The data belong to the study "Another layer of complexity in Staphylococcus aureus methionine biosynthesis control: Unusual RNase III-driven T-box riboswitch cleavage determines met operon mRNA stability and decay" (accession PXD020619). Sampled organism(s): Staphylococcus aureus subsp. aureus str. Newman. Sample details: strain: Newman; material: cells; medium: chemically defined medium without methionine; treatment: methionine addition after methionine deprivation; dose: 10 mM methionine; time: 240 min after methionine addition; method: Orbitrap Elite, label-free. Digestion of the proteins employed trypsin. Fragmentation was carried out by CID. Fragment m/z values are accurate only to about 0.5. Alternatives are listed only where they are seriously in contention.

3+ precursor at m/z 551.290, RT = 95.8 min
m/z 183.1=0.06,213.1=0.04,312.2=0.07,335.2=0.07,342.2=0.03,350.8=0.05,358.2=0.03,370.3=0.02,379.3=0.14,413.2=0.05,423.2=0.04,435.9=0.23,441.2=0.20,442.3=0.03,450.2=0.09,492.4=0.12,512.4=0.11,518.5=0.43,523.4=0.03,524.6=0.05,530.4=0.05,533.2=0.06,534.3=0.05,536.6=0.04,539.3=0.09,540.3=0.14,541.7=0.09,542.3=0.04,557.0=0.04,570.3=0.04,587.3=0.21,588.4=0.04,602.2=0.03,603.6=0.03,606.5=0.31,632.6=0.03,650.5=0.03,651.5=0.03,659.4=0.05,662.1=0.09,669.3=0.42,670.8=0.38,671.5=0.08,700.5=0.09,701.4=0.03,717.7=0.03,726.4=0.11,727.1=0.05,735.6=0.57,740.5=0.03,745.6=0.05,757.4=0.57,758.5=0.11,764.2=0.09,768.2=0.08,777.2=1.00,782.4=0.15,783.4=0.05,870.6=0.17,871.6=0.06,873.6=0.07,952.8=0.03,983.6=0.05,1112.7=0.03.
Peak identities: 450.2 -> y4; 587.3 -> y5 +H; 700.5 -> y6 +L; 350.8 -> y6²⁺; 757.4 -> y7 +G; 379.3 -> y7²⁺; 870.6 -> y8 +I; 435.9 -> y8²⁺; 983.6 -> y9 +I; 492.4 -> y9²⁺; 1112.7 -> y10 +E; 557.0 -> y10²⁺; 606.5 -> y11²⁺ +V; 670.8 -> y12²⁺ +E; 735.6 -> y13²⁺ +E; 764.2 -> y14²⁺ +G; 183.1 -> b2 +(+26)-VG; 312.2 -> b3 +E; 441.2 -> b4 +E; 540.3 -> b5 +V; 669.3 -> b6 +E; 782.4 -> b7 +I; 659.4 -> b12²⁺; 570.3 -> y5-NH3; 370.3 -> y7-H2O²⁺; 662.1 -> y12-H2O²⁺; 726.4 -> y13-H2O²⁺; 423.2 -> b4-H2O; 413.2 -> a4; 512.4 -> a5; 442.3 -> b4 13C; 588.4 -> y5 13C; 701.4 -> y6 13C; 758.5 -> y7 13C; 783.4 -> b7 13C; 871.6 -> y8 13C
Assignment: (+26)-VGEEVEIIGLHDTSK
Est. probability: 80%
Not ruled out: anything else, 20%
Neutral mass: 1650.848 Da